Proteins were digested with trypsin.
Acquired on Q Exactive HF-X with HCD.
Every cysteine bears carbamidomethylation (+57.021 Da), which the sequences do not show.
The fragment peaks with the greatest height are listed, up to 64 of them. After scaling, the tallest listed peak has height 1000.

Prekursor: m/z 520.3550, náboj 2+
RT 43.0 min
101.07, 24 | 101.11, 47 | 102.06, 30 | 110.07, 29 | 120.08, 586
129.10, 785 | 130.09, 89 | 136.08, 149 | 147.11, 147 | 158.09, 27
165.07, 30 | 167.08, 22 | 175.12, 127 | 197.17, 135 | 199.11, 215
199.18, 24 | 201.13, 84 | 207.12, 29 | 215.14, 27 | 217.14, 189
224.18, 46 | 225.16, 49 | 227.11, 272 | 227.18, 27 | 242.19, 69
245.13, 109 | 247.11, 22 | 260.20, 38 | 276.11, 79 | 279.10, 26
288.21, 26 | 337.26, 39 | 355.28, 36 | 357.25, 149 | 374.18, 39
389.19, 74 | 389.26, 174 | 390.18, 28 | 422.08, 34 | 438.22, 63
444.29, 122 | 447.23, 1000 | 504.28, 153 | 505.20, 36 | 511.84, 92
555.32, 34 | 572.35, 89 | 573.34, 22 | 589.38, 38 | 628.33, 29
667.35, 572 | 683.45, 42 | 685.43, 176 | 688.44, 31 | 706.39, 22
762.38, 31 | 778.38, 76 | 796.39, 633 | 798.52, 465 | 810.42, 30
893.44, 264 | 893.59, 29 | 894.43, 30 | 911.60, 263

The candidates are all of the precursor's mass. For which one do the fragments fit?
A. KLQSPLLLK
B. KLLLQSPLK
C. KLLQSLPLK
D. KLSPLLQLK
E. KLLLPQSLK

B; KLLLQSPLK. Matches (b and y ions) = 6 for A, 12 for B, 10 for C, 6 for D and 9 for E.

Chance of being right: 99%
Matched peaks:
y_1	147.11
y_2	260.20
y_3	357.25
y_4	444.29
y_5	572.35
y_6	685.43
y_7	798.52
y_8	911.60
b_2	242.19
b_3	355.28
b_6	683.45
b_8	893.59
y_1-H2O	129.10
y_1-NH3	130.09
y_5-NH3	555.32
b_2-H2O	224.18
b_2-NH3	225.16
b_3-H2O	337.26
a_1	101.11
prec-NH3++	511.84
imm. Q	101.07
Likely co-fragmented peptide: FPEYDTLR/2 at m/z 520.76, with y_1 175.12, b_2 245.13, y_2 288.21, b_3 374.18, y_3 389.26, y_4 504.28, y_5 667.35, y_6 796.39, y_7 893.44